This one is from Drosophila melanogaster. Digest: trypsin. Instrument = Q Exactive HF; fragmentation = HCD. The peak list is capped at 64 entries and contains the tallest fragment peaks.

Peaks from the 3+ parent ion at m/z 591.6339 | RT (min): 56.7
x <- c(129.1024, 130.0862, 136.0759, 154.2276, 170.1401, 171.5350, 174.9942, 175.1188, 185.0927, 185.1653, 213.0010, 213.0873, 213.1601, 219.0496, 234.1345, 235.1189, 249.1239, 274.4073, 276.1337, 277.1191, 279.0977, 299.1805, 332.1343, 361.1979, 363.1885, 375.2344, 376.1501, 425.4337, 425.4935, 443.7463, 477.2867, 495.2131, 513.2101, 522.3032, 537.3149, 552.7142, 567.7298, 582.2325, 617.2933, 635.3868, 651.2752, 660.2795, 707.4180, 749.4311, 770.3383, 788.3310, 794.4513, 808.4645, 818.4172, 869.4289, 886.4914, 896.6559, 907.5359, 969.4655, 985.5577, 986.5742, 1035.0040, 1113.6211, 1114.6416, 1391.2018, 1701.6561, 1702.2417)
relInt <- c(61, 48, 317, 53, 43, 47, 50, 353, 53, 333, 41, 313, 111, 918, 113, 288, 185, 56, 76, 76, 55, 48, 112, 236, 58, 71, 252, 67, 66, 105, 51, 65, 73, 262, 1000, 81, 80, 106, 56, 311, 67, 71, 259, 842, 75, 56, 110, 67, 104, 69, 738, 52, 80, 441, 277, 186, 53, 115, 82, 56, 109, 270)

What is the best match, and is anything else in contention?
{"HPDYFQVHNLFTVR": "99%"}

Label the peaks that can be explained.
749.43 -> y6+ | 886.49 -> y7+ | 175.12 -> y1+ | 136.08 -> immonium Y | 635.39 -> y5+ | 235.12 -> b2+ | 985.56 -> y8+ | 522.30 -> y4+ | 376.15 -> internal PDY | 1113.62 -> y9+ | 332.13 -> b3-H2O+ | 443.75 -> y7++ | 818.42 -> y13++ | 513.21 -> b4+ | 375.23 -> y3+ | 660.28 -> b5+ | 651.28 -> internal PDYFQ | 617.29 -> b10-H2O++ | 788.33 -> b6+

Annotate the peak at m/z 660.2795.
m/z 660.2795 is due to b5+, that is, the first 5 residues (HPDYF), charge 1+.